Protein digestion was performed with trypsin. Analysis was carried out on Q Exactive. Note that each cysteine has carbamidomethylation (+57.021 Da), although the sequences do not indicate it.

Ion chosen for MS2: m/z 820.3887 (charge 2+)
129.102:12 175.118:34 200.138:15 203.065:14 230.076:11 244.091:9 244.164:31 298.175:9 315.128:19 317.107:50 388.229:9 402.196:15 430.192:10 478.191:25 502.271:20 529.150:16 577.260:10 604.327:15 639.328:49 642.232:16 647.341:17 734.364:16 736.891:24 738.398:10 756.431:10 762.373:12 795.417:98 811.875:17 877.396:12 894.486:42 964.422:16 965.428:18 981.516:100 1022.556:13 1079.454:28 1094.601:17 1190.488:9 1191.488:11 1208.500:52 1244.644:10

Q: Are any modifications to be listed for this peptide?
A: No reportable modification.

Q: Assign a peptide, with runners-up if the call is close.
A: GDGSDNLSVGVHNNVR
Posterior probability: 0.90

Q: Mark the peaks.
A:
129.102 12 none
175.118 34 y(1)
200.138 15 none
203.065 14 internal-SD
230.076 11 b(3)
244.091 9 none
244.164 31 none
298.175 9 none
315.128 19 none
317.107 50 b(4)
388.229 9 y(3)
402.196 15 none
430.192 10 internal-SDNL
478.191 25 none
502.271 20 y(4)
529.150 16 b(6)-NH3
577.260 10 none
604.327 15 none
639.328 49 y(5)
642.232 16 b(7)-NH3
647.341 17 none
734.364 16 y(14)^2
736.891 24 none
738.398 10 y(6)
756.431 10 none
762.373 12 none
795.417 98 y(7)
811.875 17 precursor-NH3^2
877.396 12 none
894.486 42 y(8)
964.422 16 none
965.428 18 none
981.516 100 y(9)
1022.556 13 none
1079.454 28 none
1094.601 17 y(10)
1190.488 9 none
1191.488 11 none
1208.500 52 none
1244.644 10 none

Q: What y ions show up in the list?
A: y1, y3, y4, y5, y6, y7, y8, y9, y10 and y14.

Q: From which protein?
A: Si:ch211-210b2.2 (LOC115569421, A0A671THX7), residues 90 to 105.

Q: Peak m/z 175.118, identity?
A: Peak m/z 175.118 -> y(1): the last residue (R), charge 1+.

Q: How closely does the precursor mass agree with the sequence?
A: We calculate m/z 820.3928, so the error is -5.0 ppm.